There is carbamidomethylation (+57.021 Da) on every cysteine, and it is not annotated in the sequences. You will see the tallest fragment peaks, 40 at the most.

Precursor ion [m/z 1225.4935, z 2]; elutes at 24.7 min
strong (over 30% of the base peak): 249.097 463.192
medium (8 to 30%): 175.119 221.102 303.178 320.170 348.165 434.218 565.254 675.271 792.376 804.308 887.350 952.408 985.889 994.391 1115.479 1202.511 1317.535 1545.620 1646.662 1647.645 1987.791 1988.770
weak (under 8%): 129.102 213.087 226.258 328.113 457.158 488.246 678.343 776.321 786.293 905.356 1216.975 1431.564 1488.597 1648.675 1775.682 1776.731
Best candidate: (-17.03)-QHVDPDETGGNDSYCNLMMQR (firm, 99%)
PTMs: cyclisation to pyroglutamate on the N-terminus; Formula: C98H148N30O38S3; Theoretical neutral mass: 2448.9733 Da; Bonds covered: 18 of 20; Observed mass: 2448.972 Da; Order not fixed by the main ion series: Q1-H2, P5-D6
Labelled peaks: y1 +R 175.119; y2 +Q 303.178; y3 +M 434.218; y4 +M 565.254; y5 +L 678.343; y6 +N 792.376; y7 +C 952.408; y8 +Y 1115.479; y9 +S 1202.511; y10 +D 1317.535; y11 +N 1431.564; y12 +G 1488.597; y13 +G 1545.620; y14 +T 1646.662; y15 +E 1775.682; y17 +PD 1987.791; y17 2+ 994.391; b2 +(-17.03)-QH 249.097; b3 +V 348.165; b4 +D 463.192; b6 +PD 675.271; b7 +E 804.308; b8 +T 905.356; y17-NH3 2+ 985.889; b7-H2O 786.293; b8-H2O 887.350; a2 221.102; a3 320.170; a7 776.321; prec-NH3 2+ 1216.975; internal-DP 213.087; internal-DPD 328.113; internal-DPDE 457.158

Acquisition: The protein sample was treated with trypsin for digestion. Note that the instrument was Orbitrap Exploris 480.